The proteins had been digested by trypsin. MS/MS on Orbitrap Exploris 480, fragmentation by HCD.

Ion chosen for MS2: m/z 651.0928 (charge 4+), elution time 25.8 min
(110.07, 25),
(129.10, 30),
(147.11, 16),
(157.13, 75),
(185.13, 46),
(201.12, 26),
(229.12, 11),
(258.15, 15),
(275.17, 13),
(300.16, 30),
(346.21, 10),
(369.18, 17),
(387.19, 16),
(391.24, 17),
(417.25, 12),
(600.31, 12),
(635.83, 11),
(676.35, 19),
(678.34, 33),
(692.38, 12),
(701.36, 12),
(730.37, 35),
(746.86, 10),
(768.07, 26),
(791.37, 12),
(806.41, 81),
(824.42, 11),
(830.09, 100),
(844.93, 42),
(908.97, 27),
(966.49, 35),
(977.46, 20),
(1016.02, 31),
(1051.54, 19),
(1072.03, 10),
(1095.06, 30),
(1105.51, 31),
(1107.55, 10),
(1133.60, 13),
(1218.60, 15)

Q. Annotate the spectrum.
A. 147.11 y1, 275.17 y2, 346.21 y3, 417.25 y4, 676.35 y6, 791.37 y7, 977.46 y8, 1105.51 y9, 1218.60 y10, 678.34 y11++, 746.86 y12++, 844.93 y14++, 908.97 y15++, 966.49 y16++, 1016.02 y17++, 1051.54 y18++, 701.36 y18+++, 1095.06 y19++, 730.37 y19+++, 768.07 y20+++, 806.41 y21+++, 830.09 y22+++, 185.13 b2, 300.16 b3, 692.38 b13++, 129.10 y1-H2O, 258.15 y2-NH3, 387.19 y7-H2O++, 157.13 a2, 201.12 LS internal, 229.12 DL internal, 110.07 imm H

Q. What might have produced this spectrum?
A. IADLSAVDKPVHHIQWDMQAAQK
Conf.: 0.99
Runners-up: none

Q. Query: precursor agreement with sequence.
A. Calculated m/z: 651.0865; error: +9.7 ppm.

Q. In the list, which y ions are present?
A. y1, y2, y3, y4, y6, y7, y8, y9, y10, y11, y12, y14, y15, y16, y17, y18, y19, y20, y21 and y22.

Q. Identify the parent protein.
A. Glutamine--fructose-6-phosphate aminotransferase [isomerizing] (glmS, Q726F2, Nitratidesulfovibrio vulgaris), residues 227 to 249.